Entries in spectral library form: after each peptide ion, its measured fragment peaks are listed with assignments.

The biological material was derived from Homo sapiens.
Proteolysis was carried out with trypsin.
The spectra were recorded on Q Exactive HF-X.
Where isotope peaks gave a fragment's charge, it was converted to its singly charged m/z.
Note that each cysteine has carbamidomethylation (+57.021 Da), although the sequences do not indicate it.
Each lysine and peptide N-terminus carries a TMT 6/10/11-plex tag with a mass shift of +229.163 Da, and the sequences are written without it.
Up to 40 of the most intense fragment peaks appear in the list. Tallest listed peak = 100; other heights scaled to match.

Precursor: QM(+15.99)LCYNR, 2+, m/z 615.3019
110.072 3
112.087 5 R-17 immonium
133.043 8 C(cam) immonium
136.076 16 Y immonium
158.093 4 y1-17
173.150 3
175.119 23 y1
186.154 3
188.160 3
214.501 4
230.171 30 intact tag
247.198 3
272.136 8 y2-17
330.234 13 a1
358.229 11 b1
401.215 3
435.200 3 y3-17
441.267 8 b2-64
452.226 4 y3
505.265 3 b2
554.352 11 b3-64
612.258 3 y4
686.388 4
714.383 10 b4-64
725.341 6 y5
808.380 9 y6-64
877.446 3 b5-64
936.437 4
992.512 10
1007.474 21
1010.483 37
1024.486 15
1048.576 4
1074.592 3
1080.548 14
1095.523 18
1148.575 11
1165.601 100
1214.576 4
1229.597 3 p
Match confidence: 99%

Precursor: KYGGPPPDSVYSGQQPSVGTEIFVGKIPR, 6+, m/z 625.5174
101.071 9 Q immonium
110.071 4
120.081 5 F immonium
136.076 32 Y immonium
159.113 4
167.082 4 internal PS-18
175.119 4 y1
185.092 5 internal PS
186.088 6 internal GQ
230.171 13 intact tag
251.103 5 internal YS
272.172 6 y2
273.120 6 internal SGQ
376.277 5
799.537 10 y5
807.514 5 b3
836.541 9 a4
864.536 100 b4
898.606 8 y6
933.594 4 a5
961.589 24 b5
1030.647 4
1045.675 16 y7
1158.759 12 y8
1270.723 50 b8
1287.802 7 y9
1329.759 7 a9
1339.745 32 b9-18
1357.755 39 b9
1388.852 5 y10
1428.833 6 y11-17
1438.814 9 b10-18
1445.871 33 y11
1456.824 17 b10
1544.941 11 y12
1631.973 9 y13
1711.015 5 y14-18
1729.025 26 y14
1840.065 4 y15-17
2501.497 7
Match confidence: 99%

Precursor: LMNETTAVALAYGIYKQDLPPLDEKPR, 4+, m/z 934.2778
102.055 14 E immonium
110.072 20
120.081 18
136.076 33 Y immonium
167.082 10
171.113 11 internal AV
175.120 15 y1
183.150 11
185.093 12
226.119 12
230.171 100 intact tag
248.182 11
272.173 13 y2
315.260 11 a1
343.255 21 b1
376.277 13
474.296 12 b2
588.340 15 b3
629.432 15 y3
717.382 31 b4
758.475 56 y4
800.420 20 b5-18
818.431 20 b5
883.457 72
901.468 83 b6-18
919.478 25 b6
972.505 77 b7-18
990.516 62 b7
1083.639 28 y7
1089.585 40 b8
1097.587 12
1160.621 33 b9
1180.693 80 y8
1293.777 35 y9
2057.187 12 y13
2227.294 20 y15
2390.355 18 y16
2441.323 14 b18
2461.391 19 y17
2645.517 14 y19
Match confidence: 99%

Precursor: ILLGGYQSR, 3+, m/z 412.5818
101.071 6 Q immonium
112.087 3 R-17 immonium
115.050 2 internal GG
115.087 2
116.071 3
119.049 3
120.081 3
136.076 73 Y immonium
147.044 2
158.093 9 y1-17
175.119 18 y1
181.098 4
193.098 17 internal GY-28
221.093 2 internal GY
230.171 31 intact tag
245.125 4 y2-17
262.152 19 y2
278.114 4 internal GGY
292.130 5 internal YQ
295.141 4
315.260 27 a1
342.271 7
343.255 86 b1
355.173 5
356.157 4
372.200 6 y3-18
373.184 14 y3-17
376.277 2
390.211 35 y3
428.345 9 a2
456.340 100 b2
536.248 2 y4-17
553.275 13 y4
569.424 10 b3
610.296 12 y5
626.446 10 b4
650.289 2 y6-17
667.318 42 y6
683.467 9 b5
1287.827 4
Match confidence: 99%